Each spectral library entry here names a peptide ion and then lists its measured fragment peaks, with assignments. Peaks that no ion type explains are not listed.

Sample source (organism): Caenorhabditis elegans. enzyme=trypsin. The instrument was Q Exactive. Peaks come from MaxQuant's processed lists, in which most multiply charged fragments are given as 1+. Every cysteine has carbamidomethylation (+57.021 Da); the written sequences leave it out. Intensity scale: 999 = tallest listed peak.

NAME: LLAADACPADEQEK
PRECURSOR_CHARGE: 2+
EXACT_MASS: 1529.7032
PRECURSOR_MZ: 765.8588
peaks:
143.081:27 int. AA
199.180:646 a_2
227.175:627 b_2
258.109:57 int. EQ
298.212:218 b_3
484.275:46 b_5
488.701:35 y_8++
533.259:71 y_4
648.280:38 y_5
816.373:999 y_7
959.384:49 y_8-NH3
976.401:199 y_8
1047.441:203 y_9
1162.468:360 y_10
1233.503:193 y_11
1304.548:335 y_12
Posterior probability: 0.99

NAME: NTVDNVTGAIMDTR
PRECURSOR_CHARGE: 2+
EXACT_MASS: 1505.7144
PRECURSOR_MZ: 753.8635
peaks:
175.118:107 y_1
198.087:126 b_2-H2O
216.098:315 b_2
276.164:563 y_2
298.139:116 b_3-NH3
763.376:254 y_7
864.423:999 y_8
963.477:215 y_9
1192.552:437 y_11
Posterior probability: 0.99

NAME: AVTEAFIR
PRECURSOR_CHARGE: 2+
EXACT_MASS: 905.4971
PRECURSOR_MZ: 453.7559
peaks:
143.118:714 a_2
158.092:11 y_1-NH3
171.113:198 b_2
175.119:153 y_1
201.123:15 int. VT
203.102:122 int. TE-CO
213.087:30 int. TE-H2O
231.097:104 int. TE
254.150:27 b_3-H2O
271.177:34 y_2-NH3
272.160:19 b_3
288.202:36 y_2
302.135:57 int. TEA
359.697:15 y_6-H2O++
435.272:130 y_3
449.204:36 int. TEAF
506.308:509 y_4
617.339:23 y_5-H2O
635.351:271 y_5
719.367:12 y_6-NH3
736.398:999 y_6
Posterior probability: 0.99